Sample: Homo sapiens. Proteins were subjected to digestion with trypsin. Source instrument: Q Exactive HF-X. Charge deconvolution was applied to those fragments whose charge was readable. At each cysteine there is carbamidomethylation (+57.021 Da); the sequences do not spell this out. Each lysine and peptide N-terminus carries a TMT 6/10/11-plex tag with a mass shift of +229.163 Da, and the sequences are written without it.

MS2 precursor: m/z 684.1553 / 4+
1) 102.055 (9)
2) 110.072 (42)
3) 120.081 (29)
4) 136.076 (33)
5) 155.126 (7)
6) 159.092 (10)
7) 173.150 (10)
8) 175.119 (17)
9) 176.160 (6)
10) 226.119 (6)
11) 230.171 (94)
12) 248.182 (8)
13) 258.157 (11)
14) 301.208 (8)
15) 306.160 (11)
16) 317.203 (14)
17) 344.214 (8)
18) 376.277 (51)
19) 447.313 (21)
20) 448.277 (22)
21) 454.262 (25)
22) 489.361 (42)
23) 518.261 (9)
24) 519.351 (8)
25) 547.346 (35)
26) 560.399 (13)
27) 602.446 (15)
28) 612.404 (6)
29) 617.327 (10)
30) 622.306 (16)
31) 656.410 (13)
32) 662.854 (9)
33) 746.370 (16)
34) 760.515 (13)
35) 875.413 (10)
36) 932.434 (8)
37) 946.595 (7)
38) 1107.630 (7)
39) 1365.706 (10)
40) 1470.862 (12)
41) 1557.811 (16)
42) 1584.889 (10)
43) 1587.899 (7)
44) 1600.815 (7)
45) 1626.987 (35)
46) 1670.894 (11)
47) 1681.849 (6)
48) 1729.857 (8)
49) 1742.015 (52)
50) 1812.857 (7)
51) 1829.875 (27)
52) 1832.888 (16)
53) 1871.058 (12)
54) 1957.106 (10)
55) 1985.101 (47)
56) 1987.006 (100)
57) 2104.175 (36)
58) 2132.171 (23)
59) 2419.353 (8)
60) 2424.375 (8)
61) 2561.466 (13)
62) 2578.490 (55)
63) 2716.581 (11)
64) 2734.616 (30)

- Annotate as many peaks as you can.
  y1 +K = 376.277, y2 +L = 489.361, y3 +I = 602.446, y7 = 1107.630, b1 +S = 317.203, b8 = 1626.987, b9 +D = 1742.015, b10 +E = 1871.058, b11 +N = 1985.101, b12 +F = 2132.171, a11 = 1957.106, a12 = 2104.175, immonium E = 102.055, immonium F = 120.081, immonium Y = 136.076, whole tag = 230.171

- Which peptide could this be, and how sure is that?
  SIYGKKFDDENFILK
ID confidence: 0.99
Competing matches: none

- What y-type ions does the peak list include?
  y1, y2, y3 and y7.